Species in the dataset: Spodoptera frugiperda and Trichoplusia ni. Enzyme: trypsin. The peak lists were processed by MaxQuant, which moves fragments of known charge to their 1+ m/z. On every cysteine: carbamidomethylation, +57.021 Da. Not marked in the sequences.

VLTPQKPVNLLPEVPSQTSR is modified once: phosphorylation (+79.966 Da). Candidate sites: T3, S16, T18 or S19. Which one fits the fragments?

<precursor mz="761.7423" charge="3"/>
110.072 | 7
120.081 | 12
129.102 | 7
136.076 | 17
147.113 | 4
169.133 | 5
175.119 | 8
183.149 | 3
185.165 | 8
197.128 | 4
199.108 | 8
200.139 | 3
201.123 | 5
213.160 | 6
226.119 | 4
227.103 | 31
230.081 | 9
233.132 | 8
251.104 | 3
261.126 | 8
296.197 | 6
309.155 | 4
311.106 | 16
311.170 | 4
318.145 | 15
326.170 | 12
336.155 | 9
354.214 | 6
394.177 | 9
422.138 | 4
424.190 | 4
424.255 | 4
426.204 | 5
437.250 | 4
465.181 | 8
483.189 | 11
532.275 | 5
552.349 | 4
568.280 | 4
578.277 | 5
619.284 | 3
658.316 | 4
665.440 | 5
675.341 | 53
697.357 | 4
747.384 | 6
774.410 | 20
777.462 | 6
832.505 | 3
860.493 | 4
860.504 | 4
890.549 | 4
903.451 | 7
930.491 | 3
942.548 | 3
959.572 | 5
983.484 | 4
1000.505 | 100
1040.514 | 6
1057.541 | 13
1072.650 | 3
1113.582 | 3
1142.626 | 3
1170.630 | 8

On the basis of y6 at 675.341, y7 at 774.410 and y9 at 1000.505, the site that fits is T3, not S16. Ion(s) y6 at 675.341, y7 at 774.410 and y9 at 1000.505: match for T3, no match for T18. A modification at T3 accounts for y6 at 675.341, y7 at 774.410 and y9 at 1000.505, whereas one at S19 does not. Result: site T3, VLT(ph)PQKPVNLLPEVPSQTSR.

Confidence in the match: almost certain, 98%
Annotation: [(169.13, "int. PV-CO"), (175.12, "y1"), (185.17, "a2"), (197.13, "int. PV"), (199.11, "int. PE-CO"), (213.16, "b2"), (226.12, "int. PQ"), (227.10, "int. PE"), (296.20, "b3-H3PO4"), (311.17, "int. PVN"), (326.17, "int. PEV"), (354.21, "int. PQK"), (394.18, "b3"), (424.26, "int. PVNL"), (619.28, "b5"), (658.32, "y6-NH3"), (675.34, "y6"), (747.38, "b6"), (774.41, "y7"), (903.45, "y8"), (959.57, "b9-H3PO4"), (983.48, "y9-NH3"), (1000.51, "y9"), (1040.51, "b9-NH3"), (1057.54, "b9"), (1072.65, "b10-H3PO4"), (1113.58, "y10"), (1142.63, "a10"), (1170.63, "b10")]